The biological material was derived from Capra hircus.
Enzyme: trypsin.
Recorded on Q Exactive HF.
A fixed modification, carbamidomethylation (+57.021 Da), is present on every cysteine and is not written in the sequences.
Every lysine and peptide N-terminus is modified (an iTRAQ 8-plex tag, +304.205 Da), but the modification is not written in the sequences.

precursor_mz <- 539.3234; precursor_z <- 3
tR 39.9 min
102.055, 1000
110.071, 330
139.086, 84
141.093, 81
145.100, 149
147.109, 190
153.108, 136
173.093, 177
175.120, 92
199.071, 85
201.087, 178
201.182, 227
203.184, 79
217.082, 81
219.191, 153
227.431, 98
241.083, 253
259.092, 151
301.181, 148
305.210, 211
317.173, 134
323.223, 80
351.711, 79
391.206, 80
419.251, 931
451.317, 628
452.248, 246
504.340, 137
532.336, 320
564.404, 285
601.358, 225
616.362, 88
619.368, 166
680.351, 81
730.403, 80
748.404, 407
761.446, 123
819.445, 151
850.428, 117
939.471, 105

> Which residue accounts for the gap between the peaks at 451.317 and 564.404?
The gap equals 113.087 and corresponds to leucine or isoleucine (L/I), which has a residue mass of 113.084.

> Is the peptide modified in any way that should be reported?
Yes. Mods: oxidation on M1.

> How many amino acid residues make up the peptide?
The peptide is 9 residues long.

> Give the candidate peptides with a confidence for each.
M(+15.99)LDTSALLK
Certainty: firm, 99%
Lower-ranked matches: nothing close

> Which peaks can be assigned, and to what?
451.32 [y1+], 564.40 [y2+], 452.25 [b1+], 680.35 [b3+], 939.47 [b6+], 616.36 [b3-CH4SO+], 850.43 [b5-H2O+], 305.21 [tag ion]

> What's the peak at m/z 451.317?
The identity of the m/z 451.317 peak is y1+: the last residue (K), charge 1+.

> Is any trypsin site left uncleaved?
No, none.